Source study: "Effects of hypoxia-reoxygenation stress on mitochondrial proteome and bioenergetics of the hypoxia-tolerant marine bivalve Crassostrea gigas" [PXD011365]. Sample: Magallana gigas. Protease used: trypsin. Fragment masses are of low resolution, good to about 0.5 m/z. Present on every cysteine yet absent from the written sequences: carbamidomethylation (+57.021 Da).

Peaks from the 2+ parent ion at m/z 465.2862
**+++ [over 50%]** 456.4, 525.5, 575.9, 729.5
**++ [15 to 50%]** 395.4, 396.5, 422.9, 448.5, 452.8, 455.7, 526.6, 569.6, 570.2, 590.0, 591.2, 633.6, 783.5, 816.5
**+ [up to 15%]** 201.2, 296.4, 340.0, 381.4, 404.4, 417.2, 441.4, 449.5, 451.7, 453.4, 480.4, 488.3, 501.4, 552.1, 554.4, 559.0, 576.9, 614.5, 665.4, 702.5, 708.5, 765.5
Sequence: LSDLQLIK - confident, 98%
Chemical formula: C42H76N10O13; Calculated mass: 928.5593 Da; Matched intensity: 26%; Bonds covered: 5 of 7; Observed mass: 928.558 Da
Peak identities: 501.4 is y(4), 614.5 is y(5), 729.5 is y(6), 816.5 is y(7), 201.2 is b(2), 783.5 is b(7), 765.5 is b(7)-18, 456.4 is parent-18^2+